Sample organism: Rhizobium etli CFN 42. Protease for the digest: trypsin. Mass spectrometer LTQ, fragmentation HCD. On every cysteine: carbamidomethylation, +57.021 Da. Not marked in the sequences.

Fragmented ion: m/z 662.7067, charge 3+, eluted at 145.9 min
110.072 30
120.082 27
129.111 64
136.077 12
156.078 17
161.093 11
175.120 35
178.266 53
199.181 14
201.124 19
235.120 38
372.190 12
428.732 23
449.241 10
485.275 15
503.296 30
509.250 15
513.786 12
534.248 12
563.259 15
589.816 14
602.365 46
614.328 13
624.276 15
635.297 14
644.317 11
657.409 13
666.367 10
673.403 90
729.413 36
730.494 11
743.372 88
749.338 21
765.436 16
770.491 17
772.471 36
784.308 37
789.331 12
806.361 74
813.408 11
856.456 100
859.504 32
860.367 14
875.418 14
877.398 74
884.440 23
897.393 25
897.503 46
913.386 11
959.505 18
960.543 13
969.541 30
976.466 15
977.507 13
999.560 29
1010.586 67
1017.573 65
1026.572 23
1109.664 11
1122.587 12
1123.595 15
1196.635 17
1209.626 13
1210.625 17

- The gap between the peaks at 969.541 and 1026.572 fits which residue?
  Measured gap 57.031 versus residue mass 57.021: a match to glycine (G).

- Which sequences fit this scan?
  RTGDALELIGTSVAVSQLR
Confidence: very high, 99%

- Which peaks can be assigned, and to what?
  175.120 y1, 372.190 b7^2+, 428.732 b8^2+, 485.275 b9^2+, 503.296 y4, 513.786 b10^2+, 602.365 y5, 614.328 b6, 673.403 y6, 743.372 b7, 772.471 y7, 856.456 b8, 859.504 y8, 897.503 b18-H2O^2+, 969.541 b9, 999.560 y10-H2O, 1017.573 y10, 1026.572 b10, 1196.635 b12-H2O

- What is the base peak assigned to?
  m/z 856.456 is assigned as b8, that is, the first 8 residues (RTGDALEL), charge 1+.

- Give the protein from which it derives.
  C4-dicarboxylate transport transcriptional regulatory protein DctD (ntrX, Q2K8U8), residues 135 to 153.